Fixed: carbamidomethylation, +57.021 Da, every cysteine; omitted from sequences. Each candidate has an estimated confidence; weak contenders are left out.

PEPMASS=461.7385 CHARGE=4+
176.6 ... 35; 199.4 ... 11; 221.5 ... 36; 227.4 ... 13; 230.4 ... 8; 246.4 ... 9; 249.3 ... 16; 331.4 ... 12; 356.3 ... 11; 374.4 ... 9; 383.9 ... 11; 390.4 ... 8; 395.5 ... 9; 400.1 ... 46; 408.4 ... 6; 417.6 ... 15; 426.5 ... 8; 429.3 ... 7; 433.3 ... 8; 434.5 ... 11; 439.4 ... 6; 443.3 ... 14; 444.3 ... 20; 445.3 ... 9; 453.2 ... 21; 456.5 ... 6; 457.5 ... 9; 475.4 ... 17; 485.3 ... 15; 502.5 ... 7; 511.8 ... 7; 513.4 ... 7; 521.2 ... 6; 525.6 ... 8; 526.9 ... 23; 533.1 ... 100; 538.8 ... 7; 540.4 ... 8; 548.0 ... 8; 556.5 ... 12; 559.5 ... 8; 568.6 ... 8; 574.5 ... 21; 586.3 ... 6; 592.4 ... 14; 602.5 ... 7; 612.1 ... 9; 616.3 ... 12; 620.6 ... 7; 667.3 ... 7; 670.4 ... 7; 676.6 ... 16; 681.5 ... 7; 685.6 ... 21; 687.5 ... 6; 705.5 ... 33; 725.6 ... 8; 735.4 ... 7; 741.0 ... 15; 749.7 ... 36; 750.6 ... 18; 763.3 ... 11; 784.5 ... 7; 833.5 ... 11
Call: FTPEEEMFKMVTKVK
Probability: 99%
Theoretical neutral mass: 1842.9260 Da
Precursor mass error: -0.6 ppm
Share of listed intensity explained: 37%
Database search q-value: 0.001
Source protein: Ankyrin-2 isoform X1 (ANK2, A0ABM5GJJ7)
Residues: 2544-2558
Peak identities: 249.3 = b2, 356.3 = y3-H2O, 374.4 = y3, 417.6 = y7++, 475.4 = y4, 533.1 = y13+++, 556.5 = y9++ or y5-H2O, 574.5 = y5, 586.3 = b5-H2O, 676.6 = b11-H2O++ or y11-H2O++, 685.6 = y11++ or b11++, 687.5 = y6-H2O, 705.5 = y6, 749.7 = y12++, 833.5 = y7

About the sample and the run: organism=Pogona vitticeps. Digested with trypsin. Measured on Orbitrap Fusion Lumos. Fragment tolerance: 0.5 m/z.